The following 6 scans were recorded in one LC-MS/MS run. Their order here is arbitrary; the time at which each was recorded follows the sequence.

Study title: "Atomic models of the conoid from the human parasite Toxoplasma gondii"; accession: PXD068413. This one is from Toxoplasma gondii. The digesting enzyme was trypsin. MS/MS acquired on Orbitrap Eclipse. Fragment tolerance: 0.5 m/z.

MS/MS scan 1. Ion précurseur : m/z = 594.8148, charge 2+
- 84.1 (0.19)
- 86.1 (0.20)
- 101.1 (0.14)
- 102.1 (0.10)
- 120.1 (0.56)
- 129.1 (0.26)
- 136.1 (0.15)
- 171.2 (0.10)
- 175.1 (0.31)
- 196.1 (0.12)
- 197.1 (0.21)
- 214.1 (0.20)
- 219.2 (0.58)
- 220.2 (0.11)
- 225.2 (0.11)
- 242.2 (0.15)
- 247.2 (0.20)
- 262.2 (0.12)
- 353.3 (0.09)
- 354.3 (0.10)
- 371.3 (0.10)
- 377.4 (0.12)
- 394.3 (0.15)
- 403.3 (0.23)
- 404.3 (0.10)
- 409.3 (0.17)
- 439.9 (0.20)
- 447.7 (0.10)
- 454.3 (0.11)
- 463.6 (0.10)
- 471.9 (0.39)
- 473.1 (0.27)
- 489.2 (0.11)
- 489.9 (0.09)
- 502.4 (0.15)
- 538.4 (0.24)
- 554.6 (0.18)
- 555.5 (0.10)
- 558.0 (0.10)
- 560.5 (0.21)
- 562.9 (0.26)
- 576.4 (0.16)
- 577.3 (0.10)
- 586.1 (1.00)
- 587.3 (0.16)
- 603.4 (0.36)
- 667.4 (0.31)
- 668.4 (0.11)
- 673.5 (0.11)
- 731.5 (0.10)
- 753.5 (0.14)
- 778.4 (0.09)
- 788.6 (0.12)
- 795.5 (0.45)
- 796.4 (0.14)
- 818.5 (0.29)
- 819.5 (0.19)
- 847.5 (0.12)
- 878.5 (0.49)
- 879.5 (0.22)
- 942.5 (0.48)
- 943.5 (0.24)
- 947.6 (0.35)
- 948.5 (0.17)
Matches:
- QLESQTVLDR - 99%
Assigned peaks: {"y1 +R": 175.1, "y3 +LD": 403.3, "y4 +V": 502.4, "y5 +T": 603.4, "y6 +Q": 731.5, "y7 +S": 818.5, "y8 +E": 947.6, "b2 +QL": 242.2, "b3 +E": 371.3, "b2-NH3": 225.2, "b3-H2O": 353.3, "b3-NH3": 354.3, "a1": 101.1, "a2": 214.1, "prec-H2O(2+)": 586.1, "imm. L/I": 86.1, "y7+i": 819.5, "y8+i": 948.5}
Eluted at 29.7 min

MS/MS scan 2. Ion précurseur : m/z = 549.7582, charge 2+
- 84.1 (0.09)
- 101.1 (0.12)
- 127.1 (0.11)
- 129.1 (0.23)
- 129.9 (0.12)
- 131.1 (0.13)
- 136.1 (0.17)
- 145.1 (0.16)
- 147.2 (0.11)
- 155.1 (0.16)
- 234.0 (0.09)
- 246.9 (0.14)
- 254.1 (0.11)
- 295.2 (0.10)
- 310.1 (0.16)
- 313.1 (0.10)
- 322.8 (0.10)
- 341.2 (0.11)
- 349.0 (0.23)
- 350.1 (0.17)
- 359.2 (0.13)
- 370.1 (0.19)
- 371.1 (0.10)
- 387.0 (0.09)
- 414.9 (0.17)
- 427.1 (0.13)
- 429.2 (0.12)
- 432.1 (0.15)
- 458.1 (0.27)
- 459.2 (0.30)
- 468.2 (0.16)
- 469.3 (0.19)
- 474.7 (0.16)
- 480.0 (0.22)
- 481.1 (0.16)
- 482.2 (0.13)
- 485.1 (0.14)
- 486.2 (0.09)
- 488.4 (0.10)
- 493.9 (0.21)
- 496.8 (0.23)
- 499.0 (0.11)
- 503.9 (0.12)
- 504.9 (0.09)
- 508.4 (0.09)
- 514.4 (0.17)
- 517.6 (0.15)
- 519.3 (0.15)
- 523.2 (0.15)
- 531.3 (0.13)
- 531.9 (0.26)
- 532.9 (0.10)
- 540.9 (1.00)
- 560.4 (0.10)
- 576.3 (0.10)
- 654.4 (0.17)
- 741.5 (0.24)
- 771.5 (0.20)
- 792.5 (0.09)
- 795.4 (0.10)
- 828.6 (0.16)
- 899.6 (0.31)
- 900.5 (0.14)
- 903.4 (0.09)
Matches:
- QAASSADSAYK - 99%
Assigned peaks: {"y1 +K": 147.2, "y2 +Y": 310.1, "y4 +SA": 468.2, "y6 +AD": 654.4, "y7 +S": 741.5, "y8 +S": 828.6, "y8(2+)": 414.9, "y9 +A": 899.6, "y1-H2O": 129.1, "b3-NH3": 254.1, "b4-NH3": 341.2, "a1": 101.1, "prec-H2O(2+)": 540.9, "imm. Y": 136.1, "y9+i": 900.5}
Eluted at 7.1 min

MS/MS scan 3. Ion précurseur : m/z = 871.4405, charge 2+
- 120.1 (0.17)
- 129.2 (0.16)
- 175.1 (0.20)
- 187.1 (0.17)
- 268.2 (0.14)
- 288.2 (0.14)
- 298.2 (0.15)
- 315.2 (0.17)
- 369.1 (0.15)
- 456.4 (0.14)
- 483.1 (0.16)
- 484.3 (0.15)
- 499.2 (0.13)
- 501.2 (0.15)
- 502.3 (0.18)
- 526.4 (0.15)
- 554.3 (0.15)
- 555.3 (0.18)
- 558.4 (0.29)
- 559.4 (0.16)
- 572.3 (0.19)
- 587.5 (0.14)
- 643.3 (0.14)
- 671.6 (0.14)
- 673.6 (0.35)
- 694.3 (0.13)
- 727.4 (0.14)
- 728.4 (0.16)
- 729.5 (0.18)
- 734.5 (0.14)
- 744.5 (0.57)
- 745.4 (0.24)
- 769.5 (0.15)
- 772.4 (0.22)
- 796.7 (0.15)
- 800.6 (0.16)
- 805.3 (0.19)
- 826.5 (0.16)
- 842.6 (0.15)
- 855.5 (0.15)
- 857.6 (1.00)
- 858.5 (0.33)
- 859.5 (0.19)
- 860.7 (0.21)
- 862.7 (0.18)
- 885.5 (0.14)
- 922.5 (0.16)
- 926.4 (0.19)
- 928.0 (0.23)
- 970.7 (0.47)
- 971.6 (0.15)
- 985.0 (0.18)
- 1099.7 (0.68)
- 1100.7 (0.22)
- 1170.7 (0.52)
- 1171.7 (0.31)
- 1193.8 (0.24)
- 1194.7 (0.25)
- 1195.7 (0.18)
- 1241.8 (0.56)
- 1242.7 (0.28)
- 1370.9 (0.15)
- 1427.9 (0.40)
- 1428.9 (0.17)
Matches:
- DAQGEAAEILADAAQLR - 99%
Assigned peaks: {"y1 +R": 175.1, "y2 +L": 288.2, "y5 +AAQ": 558.4, "y6 +D": 673.6, "y7 +A": 744.5, "y8 +L": 857.6, "y9 +I": 970.7, "y10 +E": 1099.7, "y11 +A": 1170.7, "y12 +A": 1241.8, "y13 +E": 1370.9, "y14 +G": 1427.9, "b2 +DA": 187.1, "b3 +Q": 315.2, "b5 +GE": 501.2, "b6 +A": 572.3, "b7 +A": 643.3, "b8 +E": 772.4, "b9 +I": 885.5, "b3-NH3": 298.2, "b6-H2O": 554.3, "b6-NH3": 555.3, "prec-H2O(2+)": 862.7, "y7+i": 745.4, "y8+i": 858.5, "y9+i": 971.6, "y10+i": 1100.7, "y11+i": 1171.7, "y12+i": 1242.7, "y14+i": 1428.9}
Eluted at 92.5 min

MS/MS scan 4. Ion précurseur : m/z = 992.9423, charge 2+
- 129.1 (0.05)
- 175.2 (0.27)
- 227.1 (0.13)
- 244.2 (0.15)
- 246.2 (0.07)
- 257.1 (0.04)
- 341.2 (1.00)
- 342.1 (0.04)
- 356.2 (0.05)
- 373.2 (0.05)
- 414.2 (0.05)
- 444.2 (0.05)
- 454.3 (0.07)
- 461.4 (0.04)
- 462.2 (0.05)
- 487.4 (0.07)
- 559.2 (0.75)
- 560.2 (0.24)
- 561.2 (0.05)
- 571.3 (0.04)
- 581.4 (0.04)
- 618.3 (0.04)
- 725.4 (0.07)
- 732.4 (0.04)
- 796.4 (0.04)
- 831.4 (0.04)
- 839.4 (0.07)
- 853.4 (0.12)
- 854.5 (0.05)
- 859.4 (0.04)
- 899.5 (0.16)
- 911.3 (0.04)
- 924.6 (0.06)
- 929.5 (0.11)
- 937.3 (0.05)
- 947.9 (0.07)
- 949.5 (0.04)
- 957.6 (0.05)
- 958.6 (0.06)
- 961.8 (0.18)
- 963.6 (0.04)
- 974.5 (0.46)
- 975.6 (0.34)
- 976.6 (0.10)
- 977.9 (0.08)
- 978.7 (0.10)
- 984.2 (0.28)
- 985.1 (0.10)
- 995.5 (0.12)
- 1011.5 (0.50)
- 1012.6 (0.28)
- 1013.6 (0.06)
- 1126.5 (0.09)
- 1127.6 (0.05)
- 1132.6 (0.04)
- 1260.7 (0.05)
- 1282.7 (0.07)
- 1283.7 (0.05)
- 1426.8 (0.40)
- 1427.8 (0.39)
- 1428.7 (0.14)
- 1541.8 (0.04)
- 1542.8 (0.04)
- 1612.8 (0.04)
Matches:
- SREADGSGVDSAGAGSC[+57.0215]FVR - 99%
Assigned peaks: {"y1 +R": 175.2, "y4 +C[+57.0215]FV": 581.4, "y6 +GS": 725.4, "y7 +A": 796.4, "y8 +G": 853.4, "y9 +A": 924.6, "y10 +S": 1011.5, "y11 +D": 1126.5, "y13 +GV": 1282.7, "y15 +GS": 1426.8, "y16 +D": 1541.8, "y17 +A": 1612.8, "y19(2+) +RE": 949.5, "b2 +SR": 244.2, "b3 +E": 373.2, "b4 +A": 444.2, "b5 +D": 559.2, "b9": 859.4, "b10 +D": 974.5, "b12 +SA": 1132.6, "b14 +GA": 1260.7, "b2-NH3": 227.1, "b3-NH3": 356.2, "a8": 732.4, "a9": 831.4, "prec-H2O(2+)": 984.2, "b5+i": 560.2, "y8+i": 854.5, "b10+i": 975.6, "y10+i": 1012.6, "y11+i": 1127.6, "y13+i": 1283.7, "y15+i": 1427.8, "y16+i": 1542.8}
Eluted at 29.5 min

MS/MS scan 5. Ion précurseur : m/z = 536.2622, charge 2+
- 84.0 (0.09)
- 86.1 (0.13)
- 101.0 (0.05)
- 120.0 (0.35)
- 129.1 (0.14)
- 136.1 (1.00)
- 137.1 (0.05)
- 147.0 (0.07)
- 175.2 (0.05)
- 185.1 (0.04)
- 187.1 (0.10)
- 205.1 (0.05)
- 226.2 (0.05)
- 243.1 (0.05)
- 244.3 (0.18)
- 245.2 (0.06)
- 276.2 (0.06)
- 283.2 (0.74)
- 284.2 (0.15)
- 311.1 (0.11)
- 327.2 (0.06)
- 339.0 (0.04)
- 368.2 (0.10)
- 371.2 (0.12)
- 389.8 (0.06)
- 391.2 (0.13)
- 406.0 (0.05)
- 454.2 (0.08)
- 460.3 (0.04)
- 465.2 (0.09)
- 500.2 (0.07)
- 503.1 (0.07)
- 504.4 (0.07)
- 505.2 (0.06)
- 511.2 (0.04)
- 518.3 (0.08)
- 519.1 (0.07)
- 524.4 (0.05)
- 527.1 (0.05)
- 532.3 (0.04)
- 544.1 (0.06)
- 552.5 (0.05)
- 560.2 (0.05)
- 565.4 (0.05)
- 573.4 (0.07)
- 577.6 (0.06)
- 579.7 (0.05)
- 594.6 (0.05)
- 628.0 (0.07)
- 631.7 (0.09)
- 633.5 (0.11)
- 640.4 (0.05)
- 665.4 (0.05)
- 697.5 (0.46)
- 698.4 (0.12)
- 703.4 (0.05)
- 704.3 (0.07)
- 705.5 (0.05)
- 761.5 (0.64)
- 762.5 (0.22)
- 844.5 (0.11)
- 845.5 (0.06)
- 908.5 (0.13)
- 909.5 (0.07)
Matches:
- YFGAELM[+15.9949]PK - 99%
Assigned peaks: {"y1 +K": 147.0, "y2 +P": 244.3, "y3 +M[+15.9949]": 391.2, "y4 +L": 504.4, "y5 +E": 633.5, "y7 +GA": 761.5, "y8 +F": 908.5, "b2 +YF": 311.1, "b3 +G": 368.2, "y1-H2O": 129.1, "y2-H2O": 226.2, "a2": 283.2, "imm. L/I": 86.1, "imm. F": 120.0, "y7+i": 762.5, "y8+i": 909.5}
Eluted at 42.3 min

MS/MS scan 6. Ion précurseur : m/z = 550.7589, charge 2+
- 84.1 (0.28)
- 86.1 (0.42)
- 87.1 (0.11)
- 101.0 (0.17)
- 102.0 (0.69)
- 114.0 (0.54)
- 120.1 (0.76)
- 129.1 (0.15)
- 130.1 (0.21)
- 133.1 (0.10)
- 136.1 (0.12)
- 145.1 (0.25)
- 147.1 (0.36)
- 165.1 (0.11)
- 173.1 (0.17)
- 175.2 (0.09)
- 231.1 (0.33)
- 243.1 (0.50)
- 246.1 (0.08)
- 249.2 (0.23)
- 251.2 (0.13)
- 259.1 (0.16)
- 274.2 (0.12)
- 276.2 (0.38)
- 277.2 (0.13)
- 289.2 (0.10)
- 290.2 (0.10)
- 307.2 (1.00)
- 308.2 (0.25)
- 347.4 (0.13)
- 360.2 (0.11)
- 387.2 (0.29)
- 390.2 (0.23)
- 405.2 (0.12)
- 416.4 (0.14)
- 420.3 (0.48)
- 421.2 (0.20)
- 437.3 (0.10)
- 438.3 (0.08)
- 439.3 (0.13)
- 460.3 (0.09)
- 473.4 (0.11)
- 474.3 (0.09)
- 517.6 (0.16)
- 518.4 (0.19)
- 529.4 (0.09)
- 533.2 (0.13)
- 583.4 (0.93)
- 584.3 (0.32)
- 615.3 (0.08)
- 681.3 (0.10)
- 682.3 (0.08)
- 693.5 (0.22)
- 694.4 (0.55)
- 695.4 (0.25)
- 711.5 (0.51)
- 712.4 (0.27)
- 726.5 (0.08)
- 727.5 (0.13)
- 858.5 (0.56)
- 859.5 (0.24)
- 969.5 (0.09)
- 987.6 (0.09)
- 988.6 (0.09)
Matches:
- [+42.0106]-AEFQYLC[+57.0215]K - 99%
Assigned peaks: {"y1 +K": 147.1, "y2 +C[+57.0215]": 307.2, "y3 +L": 420.3, "y4 +Y": 583.4, "y5 +Q": 711.5, "y6 +F": 858.5, "y7 +E": 987.6, "b1 +[+42.0106]-A": 114.0, "b2 +E": 243.1, "b3 +F": 390.2, "b4 +Q": 518.4, "b5 +Y": 681.3, "y1-H2O": 129.1, "y2-H2O": 289.2, "y5-NH3": 694.4, "imm. F": 120.1, "imm. Y": 136.1, "y4+i": 584.3, "y5-NH3+i": 695.4, "y5+i": 712.4, "y6+i": 859.5}
Eluted at 70.8 min